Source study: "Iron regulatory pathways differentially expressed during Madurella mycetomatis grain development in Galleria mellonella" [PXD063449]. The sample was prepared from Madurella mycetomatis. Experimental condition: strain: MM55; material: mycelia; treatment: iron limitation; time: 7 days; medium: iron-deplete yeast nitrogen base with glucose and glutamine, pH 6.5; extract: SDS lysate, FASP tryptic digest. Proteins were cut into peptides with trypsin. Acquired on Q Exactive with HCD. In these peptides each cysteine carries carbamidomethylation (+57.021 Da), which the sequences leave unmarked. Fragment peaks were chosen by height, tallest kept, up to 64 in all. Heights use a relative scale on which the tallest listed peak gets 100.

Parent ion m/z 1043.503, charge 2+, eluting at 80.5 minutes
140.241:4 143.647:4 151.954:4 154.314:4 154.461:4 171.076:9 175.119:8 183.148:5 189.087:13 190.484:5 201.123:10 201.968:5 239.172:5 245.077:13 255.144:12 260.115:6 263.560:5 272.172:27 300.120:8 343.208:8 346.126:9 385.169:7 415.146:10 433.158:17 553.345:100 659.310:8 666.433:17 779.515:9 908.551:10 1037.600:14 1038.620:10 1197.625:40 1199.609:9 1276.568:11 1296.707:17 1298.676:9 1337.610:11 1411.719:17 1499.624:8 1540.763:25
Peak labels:
171.08,b2-H2O
175.12,y1
189.09,b2
245.08,internal-ED
255.14,y2-NH3
272.17,y2
300.12,b3-H2O
343.21,y3
346.13,internal-TED
415.15,b4-H2O
433.16,b4
553.35,y5
666.43,y6
779.52,y7
908.55,y8
1037.60,y9
1197.63,y10
1296.71,y11
1411.72,y12
1540.76,y13
First choice: STEDIEDVCEELLPLAPR
Posterior probability: 0.99
Mods: only the fixed ones; Molecular formula: C88H144N22O34S; Intensity explained: 74%; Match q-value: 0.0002; From protein: Protein ecm33 (MMYC01_201119, A0A175WE26); Location: 318-335; Organism: Madurella mycetomatis; Peptide ends: one end was not made by the enzyme; Residues whose order the peaks leave open: S1-T2, E3-D4, P14-L15